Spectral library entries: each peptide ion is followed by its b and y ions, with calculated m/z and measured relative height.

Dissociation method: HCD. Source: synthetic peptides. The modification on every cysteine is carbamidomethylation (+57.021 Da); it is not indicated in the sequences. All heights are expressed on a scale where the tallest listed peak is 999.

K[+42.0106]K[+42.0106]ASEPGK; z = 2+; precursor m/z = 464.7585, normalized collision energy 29
147.113  180 <y1> / 204.134  160 <y2> / 301.187  999 <y3> / 341.218  360 <b2> /
379.706  20 <y7(2+)> / 412.255  180 <b3> / 430.230  20 <y4> / 499.287  60 <b4> /
517.262  140 <y5> / 588.299  679 <y6> / 628.330  220 <b5> / 758.404  180 <y7>

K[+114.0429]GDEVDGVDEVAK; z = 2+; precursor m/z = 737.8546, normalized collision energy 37
147.113  559 <y1> / 218.150  999 <y2> / 300.167  220 <b2> / 317.218  410 <y3> /
379.669  10 <b6(2+)> / 408.180  10 <b7(2+)> / 415.194  370 <b3> / 446.261  400 <y4> /
457.714  20 <b8(2+)> / 515.228  50 <b9(2+)> / 544.236  210 <b4> / 561.288  450 <y5> /
629.283  10 <b11(2+)> / 643.305  260 <b5> / 660.356  80 <y6> / 717.378  609 <y7> /
758.332  160 <b6> / 815.353  200 <b7> / 832.405  569 <y8> / 914.421  110 <b8> /
931.473  280 <y9> / 1029.448  130 <b9> / 1060.516  140 <y10> / 1158.491  120 <b10> /
1175.543  170 <y11> / 1232.564  300 <y12>

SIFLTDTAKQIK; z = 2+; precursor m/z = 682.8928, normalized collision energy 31
147.113  509 <y1> / 201.123  989 <b2> / 260.197  180 <y2> / 348.192  789 <b3> /
388.255  120 <y3> / 452.759  190 <y8(2+)> / 461.276  50 <b4> / 509.301  260 <y9(2+)> /
516.350  130 <y4> / 582.835  829 <y10(2+)> / 587.388  110 <y5> / 639.377  90 <y11(2+)> /
688.435  240 <y6> / 803.462  380 <y7> / 904.510  999 <y8> / 1017.594  450 <y9> /
1105.589  70 <b10> / 1164.662  460 <y10> / 1218.673  40 <b11>